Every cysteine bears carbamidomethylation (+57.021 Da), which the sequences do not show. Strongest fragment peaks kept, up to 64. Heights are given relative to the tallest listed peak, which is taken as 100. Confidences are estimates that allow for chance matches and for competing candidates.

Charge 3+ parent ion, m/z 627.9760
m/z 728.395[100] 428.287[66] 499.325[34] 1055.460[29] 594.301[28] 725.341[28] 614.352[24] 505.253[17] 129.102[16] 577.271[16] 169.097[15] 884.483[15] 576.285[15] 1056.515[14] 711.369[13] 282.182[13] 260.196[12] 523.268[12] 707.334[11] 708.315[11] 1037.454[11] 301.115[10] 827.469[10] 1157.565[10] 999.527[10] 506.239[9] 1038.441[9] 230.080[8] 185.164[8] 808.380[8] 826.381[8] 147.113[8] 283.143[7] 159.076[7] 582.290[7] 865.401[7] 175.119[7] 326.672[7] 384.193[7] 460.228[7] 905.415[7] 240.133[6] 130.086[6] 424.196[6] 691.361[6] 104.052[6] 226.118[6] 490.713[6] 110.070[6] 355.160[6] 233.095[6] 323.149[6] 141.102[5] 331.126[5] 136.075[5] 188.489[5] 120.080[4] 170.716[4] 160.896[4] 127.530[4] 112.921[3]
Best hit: QGHTVAMTGDGVNDAPALK, 99%
Mods: none | Share of listed intensity explained: 86% | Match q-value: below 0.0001 | Protein: P-type sodium-transporting ATPase4 (TGME49_278660, S8EPT0) | Position in protein: 918-936 | Residues whose order the peaks leave open: Q1-H3, P16-A17
Ion assignments:
m/z 728.395[100][y7] 428.287[66][y4] 499.325[34][y5] 1055.460[29][b11] 594.301[28][b6] 725.341[28][b7] 614.352[24][y6] 505.253[17][b5-H2O] 129.102[16][y1-H2O] 577.271[16][b6-NH3] 169.097[15][int AP] 884.483[15][y9] 576.285[15][b6-H2O] 1056.515[14][y11] 711.369[13][y7-NH3] 282.182[13][int PAL] 260.196[12][y2] 523.268[12][b5] 707.334[11][b7-H2O] 708.315[11][b7-NH3] 1037.454[11][b11-H2O] 301.115[10][int NDA] 827.469[10][y8] 1157.565[10][y12] 999.527[10][y10] 506.239[9][b5-NH3] 1038.441[9][b11-NH3] 230.080[8][?] 185.164[8][?] 808.380[8][b8-H2O] 826.381[8][b8] 147.113[8][y1] 283.143[7][?] 159.076[7][int TG] 582.290[7][?] 865.401[7][b9-H2O] 175.119[7][?] 326.672[7][?] 384.193[7][?] 460.228[7][?] 905.415[7][?] 240.133[6][int APA] 130.086[6][y1-NH3] 424.196[6][b4] 691.361[6][?] 104.052[6][imm M] 226.118[6][?] 490.713[6][b10-H2O^2] 110.070[6][imm H] 355.160[6][int DAPA] 233.095[6][int MT] 323.149[6][b3] 141.102[5][int AP-CO] 331.126[5][int TGDG] 136.075[5][?] 188.489[5][?] 120.080[4][?] 170.716[4][?] 160.896[4][?] 127.530[4][?] 112.921[3][?]

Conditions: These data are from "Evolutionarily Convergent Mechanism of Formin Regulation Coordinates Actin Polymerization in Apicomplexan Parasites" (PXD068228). Organism of origin: Toxoplasma gondii ME49. Sample conditions: strain: ME49; extract: in-gel tryptic digest. Peptides were produced with trypsin as the protease. These spectra were measured on Orbitrap Eclipse.